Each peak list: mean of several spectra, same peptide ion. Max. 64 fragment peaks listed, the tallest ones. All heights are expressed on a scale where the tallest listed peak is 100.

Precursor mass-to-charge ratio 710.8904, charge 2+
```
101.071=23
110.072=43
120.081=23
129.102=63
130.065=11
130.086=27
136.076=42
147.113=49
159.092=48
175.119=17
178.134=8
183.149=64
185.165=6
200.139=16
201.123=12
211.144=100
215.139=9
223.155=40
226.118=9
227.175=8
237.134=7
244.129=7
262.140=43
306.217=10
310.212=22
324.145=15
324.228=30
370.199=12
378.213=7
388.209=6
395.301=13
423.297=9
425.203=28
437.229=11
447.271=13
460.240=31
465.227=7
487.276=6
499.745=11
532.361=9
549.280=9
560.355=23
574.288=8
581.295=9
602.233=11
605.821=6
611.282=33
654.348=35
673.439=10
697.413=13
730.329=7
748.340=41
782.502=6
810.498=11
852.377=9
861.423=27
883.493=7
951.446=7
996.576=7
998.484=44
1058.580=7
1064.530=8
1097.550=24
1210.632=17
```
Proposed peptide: LPLVHLHWYDK 0.99
Species: Escherichia coli
Interpreted peaks:
```
101.071=23 (unknown)
110.072=43 (imm. H)
120.081=23 (unknown)
129.102=63 (y1-H2O)
130.065=11 (unknown)
130.086=27 (y1-NH3)
136.076=42 (imm. Y)
147.113=49 (y1)
159.092=48 (imm. W)
175.119=17 (unknown)
178.134=8 (unknown)
183.149=64 (a2)
185.165=6 (unknown)
200.139=16 (unknown)
201.123=12 (unknown)
211.144=100 (b2)
215.139=9 (unknown)
223.155=40 (unknown)
226.118=9 (unknown)
227.175=8 (unknown)
237.134=7 (internal VH)
244.129=7 (y2-H2O)
262.140=43 (y2)
306.217=10 (b3-H2O)
310.212=22 (internal PLV)
324.145=15 (internal HW)
324.228=30 (b3)
370.199=12 (unknown)
378.213=7 (unknown)
388.209=6 (internal HLH)
395.301=13 (a4)
423.297=9 (b4)
425.203=28 (y3)
437.229=11 (internal LHW)
447.271=13 (internal PLVH)
460.240=31 (unknown)
465.227=7 (unknown)
487.276=6 (internal VHLH)
499.745=11 (y7^2+)
532.361=9 (a5)
549.280=9 (y8^2+)
560.355=23 (b5)
574.288=8 (internal HLHW)
581.295=9 (unknown)
602.233=11 (internal HWYD)
605.821=6 (y9^2+)
611.282=33 (y4)
654.348=35 (y10^2+)
673.439=10 (b6)
697.413=13 (internal PLVHLH)
730.329=7 (y5-H2O)
748.340=41 (y5)
782.502=6 (a7)
810.498=11 (b7)
852.377=9 (unknown)
861.423=27 (y6)
883.493=7 (unknown)
951.446=7 (unknown)
996.576=7 (b8)
998.484=44 (y7)
1058.580=7 (unknown)
1064.530=8 (unknown)
1097.550=24 (y8)
1210.632=17 (y9)
```

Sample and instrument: Sample organism: Escherichia coli. Peptide fragmentation: HCD.